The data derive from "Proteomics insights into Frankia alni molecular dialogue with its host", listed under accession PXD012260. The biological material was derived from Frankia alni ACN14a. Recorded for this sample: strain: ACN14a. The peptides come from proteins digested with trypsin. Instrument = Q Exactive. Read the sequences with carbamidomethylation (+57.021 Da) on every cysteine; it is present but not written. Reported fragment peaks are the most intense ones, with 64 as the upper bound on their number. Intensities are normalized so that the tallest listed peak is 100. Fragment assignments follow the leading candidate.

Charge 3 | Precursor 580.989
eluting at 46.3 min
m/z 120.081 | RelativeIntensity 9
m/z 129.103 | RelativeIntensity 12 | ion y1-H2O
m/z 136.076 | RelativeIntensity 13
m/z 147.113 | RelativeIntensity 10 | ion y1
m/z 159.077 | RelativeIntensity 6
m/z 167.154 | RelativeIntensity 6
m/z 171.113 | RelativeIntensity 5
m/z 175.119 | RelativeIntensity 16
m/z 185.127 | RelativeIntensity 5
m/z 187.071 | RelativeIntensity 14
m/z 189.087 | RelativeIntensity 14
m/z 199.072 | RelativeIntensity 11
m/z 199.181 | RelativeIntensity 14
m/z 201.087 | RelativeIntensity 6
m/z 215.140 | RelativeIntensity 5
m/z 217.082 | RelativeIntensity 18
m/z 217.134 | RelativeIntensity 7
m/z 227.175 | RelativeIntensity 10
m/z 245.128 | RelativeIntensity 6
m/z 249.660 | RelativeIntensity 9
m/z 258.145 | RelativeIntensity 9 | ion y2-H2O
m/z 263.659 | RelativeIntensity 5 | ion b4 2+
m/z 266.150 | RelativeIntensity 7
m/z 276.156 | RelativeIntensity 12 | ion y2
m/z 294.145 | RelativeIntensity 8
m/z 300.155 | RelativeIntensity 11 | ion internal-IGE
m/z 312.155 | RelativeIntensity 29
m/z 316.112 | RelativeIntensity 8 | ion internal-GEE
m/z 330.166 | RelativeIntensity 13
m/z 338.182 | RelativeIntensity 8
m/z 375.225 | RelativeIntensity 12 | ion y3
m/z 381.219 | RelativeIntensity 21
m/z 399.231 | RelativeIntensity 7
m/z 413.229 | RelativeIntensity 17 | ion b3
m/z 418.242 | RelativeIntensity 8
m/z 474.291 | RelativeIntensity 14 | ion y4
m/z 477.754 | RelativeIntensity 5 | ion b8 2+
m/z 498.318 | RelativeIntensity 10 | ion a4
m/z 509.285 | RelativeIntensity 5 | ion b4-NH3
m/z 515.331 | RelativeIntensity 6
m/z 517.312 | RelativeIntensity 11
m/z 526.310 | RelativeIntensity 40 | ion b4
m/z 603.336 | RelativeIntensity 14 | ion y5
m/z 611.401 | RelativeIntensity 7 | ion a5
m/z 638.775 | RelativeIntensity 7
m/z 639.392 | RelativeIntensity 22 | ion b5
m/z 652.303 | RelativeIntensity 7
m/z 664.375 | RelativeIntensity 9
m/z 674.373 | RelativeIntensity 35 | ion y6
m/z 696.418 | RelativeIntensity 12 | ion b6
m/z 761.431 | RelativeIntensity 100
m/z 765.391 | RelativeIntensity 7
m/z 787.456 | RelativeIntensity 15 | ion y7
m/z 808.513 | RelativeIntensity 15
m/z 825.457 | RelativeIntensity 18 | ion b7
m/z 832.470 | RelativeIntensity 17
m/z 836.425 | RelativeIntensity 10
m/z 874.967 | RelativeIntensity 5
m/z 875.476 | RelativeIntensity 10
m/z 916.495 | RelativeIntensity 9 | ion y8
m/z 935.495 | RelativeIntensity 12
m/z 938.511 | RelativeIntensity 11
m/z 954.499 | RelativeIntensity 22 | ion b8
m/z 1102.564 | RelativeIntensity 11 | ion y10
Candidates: {"QRQIIGEELAEVVEK": 0.98}
PTMs: none | Calculated mass: 1739.9418 Da | Share of listed intensity explained: 40% | Protein's organism: Frankia alni | Residues the ladder does not order: Q1-Q3